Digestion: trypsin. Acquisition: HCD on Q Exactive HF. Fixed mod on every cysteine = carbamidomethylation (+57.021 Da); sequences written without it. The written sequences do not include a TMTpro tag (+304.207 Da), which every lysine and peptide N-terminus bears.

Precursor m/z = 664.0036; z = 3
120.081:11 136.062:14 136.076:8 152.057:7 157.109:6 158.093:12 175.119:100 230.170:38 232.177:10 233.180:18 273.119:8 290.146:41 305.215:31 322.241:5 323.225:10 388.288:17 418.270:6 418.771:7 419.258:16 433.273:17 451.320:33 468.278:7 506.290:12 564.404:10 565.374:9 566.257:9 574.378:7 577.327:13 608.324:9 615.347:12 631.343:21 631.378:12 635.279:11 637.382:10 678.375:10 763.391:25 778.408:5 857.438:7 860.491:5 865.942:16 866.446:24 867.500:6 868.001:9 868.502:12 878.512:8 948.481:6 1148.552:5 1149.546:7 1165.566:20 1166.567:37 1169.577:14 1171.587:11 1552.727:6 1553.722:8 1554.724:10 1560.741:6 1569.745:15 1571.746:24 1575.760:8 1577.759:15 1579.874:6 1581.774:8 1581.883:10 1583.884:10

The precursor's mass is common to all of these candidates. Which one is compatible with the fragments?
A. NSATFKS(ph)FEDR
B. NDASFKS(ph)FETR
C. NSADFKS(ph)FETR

NSATFKS(ph)FEDR (A). Ion types: b and y; matched: 9 for A, 3 for B and 5 for C.

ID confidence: confident
Identified fragments:
m/z 120.081: immonium F
m/z 157.109: y1-18
m/z 158.093: y1-17
m/z 175.119: y1
m/z 273.119: y2-17
m/z 290.146: y2
m/z 305.215: cleaved tag
m/z 419.258: b1
m/z 506.290: b2
m/z 566.257: y4
m/z 577.327: b3
m/z 631.343: prec-98^3
m/z 635.279: y5-98
m/z 678.375: b4
m/z 1165.566: y6
m/z 1553.722: y10-18
m/z 1554.724: y10-17
m/z 1571.746: y10